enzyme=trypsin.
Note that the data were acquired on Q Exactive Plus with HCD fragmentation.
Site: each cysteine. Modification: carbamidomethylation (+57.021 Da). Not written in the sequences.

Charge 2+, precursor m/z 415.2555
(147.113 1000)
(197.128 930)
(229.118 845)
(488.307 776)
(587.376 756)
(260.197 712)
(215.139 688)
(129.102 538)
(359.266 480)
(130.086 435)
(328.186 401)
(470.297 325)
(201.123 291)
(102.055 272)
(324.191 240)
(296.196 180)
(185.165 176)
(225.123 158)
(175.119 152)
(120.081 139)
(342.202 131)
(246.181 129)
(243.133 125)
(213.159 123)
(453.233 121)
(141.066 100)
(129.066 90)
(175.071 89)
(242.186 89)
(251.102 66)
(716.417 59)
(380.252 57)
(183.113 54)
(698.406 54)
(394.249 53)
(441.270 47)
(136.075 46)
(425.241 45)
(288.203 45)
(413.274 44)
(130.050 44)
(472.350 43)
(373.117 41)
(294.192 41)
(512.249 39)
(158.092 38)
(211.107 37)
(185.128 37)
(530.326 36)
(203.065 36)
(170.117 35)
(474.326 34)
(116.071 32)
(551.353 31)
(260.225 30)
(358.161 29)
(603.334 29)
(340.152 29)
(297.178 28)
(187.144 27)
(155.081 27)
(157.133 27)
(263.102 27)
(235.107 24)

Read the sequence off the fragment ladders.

The neutral mass of the precursor (m/z 415.2555, 2+) is 828.496 Da.

The y series is read from the C-terminus and starts from water plus a proton (19.018):
y1 147.113: +128.095 = K
y2 260.197: +113.084 = L/I
y3 359.266: +99.069 = V
y4 488.307: +129.041 = E
y5 587.376: +99.069 = V
MH+ minus the last y ion: 242.13 = a gap that fits E + L/I, or K + N (order open)

b series, read from the N-terminus, starting from a proton (1.007):
b2 243.133: +242.126 = a gap that fits E + L/I, or K + N (order open)
b3 342.202: +99.069 = V

Together the steps give <gap 242.126>VEVLK, with each open stretch written as its mass. Any L could be I.

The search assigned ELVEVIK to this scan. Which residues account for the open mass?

EL weighs 242.127, for the gap of 242.126.
The whole peptide comes to 828.496 Da, against 828.496 measured.

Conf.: very strong
Explained peaks: 147.113 y1 +K | 260.197 y2 +I | 359.266 y3 +V | 488.307 y4 +E | 587.376 y5 +V | 294.192 y5(2+) | 243.133 b2 +EL | 342.202 b3 +V | 129.102 y1-H2O | 130.086 y1-NH3 | 242.186 y2-H2O | 470.297 y4-H2O | 225.123 b2-H2O | 324.191 b3-H2O | 453.233 b4-H2O | 102.055 a1 | 215.139 a2 | 185.165 int. LV-CO | 201.123 int. VE-CO | 211.107 int. VE-H2O | 213.159 int. LV | 229.118 int. VE | 328.186 int. VEV | 441.270 int. LVEV